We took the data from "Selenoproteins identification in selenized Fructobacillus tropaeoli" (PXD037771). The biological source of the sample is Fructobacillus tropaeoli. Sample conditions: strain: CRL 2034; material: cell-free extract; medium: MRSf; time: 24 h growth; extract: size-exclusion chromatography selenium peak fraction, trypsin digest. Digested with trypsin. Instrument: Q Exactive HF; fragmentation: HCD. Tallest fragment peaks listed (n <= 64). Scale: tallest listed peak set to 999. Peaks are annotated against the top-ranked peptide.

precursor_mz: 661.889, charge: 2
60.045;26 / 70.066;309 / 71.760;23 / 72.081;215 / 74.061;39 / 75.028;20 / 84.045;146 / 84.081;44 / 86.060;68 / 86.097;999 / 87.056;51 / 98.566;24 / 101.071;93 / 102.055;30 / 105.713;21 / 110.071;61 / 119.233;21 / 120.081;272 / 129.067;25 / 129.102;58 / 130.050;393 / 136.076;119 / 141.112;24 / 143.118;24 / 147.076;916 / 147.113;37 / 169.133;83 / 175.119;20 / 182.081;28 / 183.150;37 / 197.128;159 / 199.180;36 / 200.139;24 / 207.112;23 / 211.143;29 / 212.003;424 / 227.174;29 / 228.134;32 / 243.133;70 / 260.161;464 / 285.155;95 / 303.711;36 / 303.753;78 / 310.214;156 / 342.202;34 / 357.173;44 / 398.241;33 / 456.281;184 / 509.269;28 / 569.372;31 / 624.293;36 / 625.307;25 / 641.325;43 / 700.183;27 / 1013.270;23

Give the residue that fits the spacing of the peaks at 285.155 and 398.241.
Observed 113.086, residue mass 113.084, matched to leucine or isoleucine (L/I).

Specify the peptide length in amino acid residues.
12 residues long.

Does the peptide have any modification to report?
No, there is none to report.

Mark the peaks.
86.097 -> imm L/I; 147.076 -> y1; 260.161 -> y2; 130.050 -> y1-NH3; 70.066 -> imm P; 72.081 -> imm V; 456.281 -> y4; 197.128 -> internal PV; 310.214 -> internal LPV; 84.045 -> imm Q-NH3; 285.155 -> b3; 101.071 -> imm Q; 169.133 -> internal PV-CO; 243.133 -> y2-NH3; 87.056 -> imm N; 641.325 -> b6; 183.150 -> internal LP-CO; 199.180 -> internal IL-CO; 624.293 -> b6-NH3; 342.202 -> y3-NH3; 398.241 -> b4; 228.134 -> internal NI; 211.143 -> internal LP; 227.174 -> internal IL; 509.269 -> b5-NH3; 129.067 -> y1-H2O; 200.139 -> internal NI-CO; 143.118 -> a2

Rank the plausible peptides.
IGNIQDILPVLQ, secure

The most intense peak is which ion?
m/z 86.097: imm L/I, the immonium ion of leucine or isoleucine.